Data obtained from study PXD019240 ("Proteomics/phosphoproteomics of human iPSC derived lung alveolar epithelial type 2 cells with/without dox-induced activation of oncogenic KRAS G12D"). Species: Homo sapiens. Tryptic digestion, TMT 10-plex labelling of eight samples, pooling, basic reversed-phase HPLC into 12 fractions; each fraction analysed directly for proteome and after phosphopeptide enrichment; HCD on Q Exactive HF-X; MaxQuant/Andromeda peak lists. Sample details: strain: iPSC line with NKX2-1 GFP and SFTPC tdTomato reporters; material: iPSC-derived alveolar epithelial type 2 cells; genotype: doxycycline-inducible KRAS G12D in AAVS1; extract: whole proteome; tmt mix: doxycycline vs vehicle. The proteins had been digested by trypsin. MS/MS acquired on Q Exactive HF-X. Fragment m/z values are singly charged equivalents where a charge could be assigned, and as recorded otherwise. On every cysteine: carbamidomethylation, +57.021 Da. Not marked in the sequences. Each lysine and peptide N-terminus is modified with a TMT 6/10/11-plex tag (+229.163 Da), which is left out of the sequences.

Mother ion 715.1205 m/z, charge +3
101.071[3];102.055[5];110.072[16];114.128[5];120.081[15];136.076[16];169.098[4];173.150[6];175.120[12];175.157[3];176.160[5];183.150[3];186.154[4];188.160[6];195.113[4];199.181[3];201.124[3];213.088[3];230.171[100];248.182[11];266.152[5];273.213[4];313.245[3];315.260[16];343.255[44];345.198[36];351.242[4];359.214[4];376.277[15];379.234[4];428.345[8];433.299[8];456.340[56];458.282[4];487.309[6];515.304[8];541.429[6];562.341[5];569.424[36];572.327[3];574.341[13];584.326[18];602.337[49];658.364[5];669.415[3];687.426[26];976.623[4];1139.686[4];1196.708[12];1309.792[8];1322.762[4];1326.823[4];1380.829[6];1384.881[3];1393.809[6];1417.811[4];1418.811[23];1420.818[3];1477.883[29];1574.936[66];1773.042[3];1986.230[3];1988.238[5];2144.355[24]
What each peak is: {"376.28": "y1 +K", "433.30": "y2 +G", "562.34": "y3 +E", "976.62": "y5 +GK", "1139.69": "y6 +Y", "1196.71": "y7 +G", "1309.79": "y8 +L", "1380.83": "y9 +A", "1477.88": "y10 +P", "1574.94": "y11 +P", "343.26": "b1 +L", "456.34": "b2 +I", "569.42": "b3 +I", "315.26": "a1", "428.35": "a2", "541.43": "a3", "169.10": "internal-PA", "195.11": "internal-PP", "266.15": "internal-PPA", "379.23": "internal-IPPA", "487.31": "internal-KE", "102.06": "E immonium", "136.08": "Y immonium", "230.17": "intact tag"}
Candidates: {"LIIPPALGYGKEGK": "99%"}
Mods: only the fixed ones
Calculated mass: 2142.3385 Da
Error: +0.5 ppm
Matched intensity: 57%
Cleavages seen: 12 of 13
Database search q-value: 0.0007
Protein: Peptidyl-prolyl cis-trans isomerase FKBP14 (FKBP14, Q9NWM8)
Organism: Homo sapiens
Residues the ladder does not order: G10-K11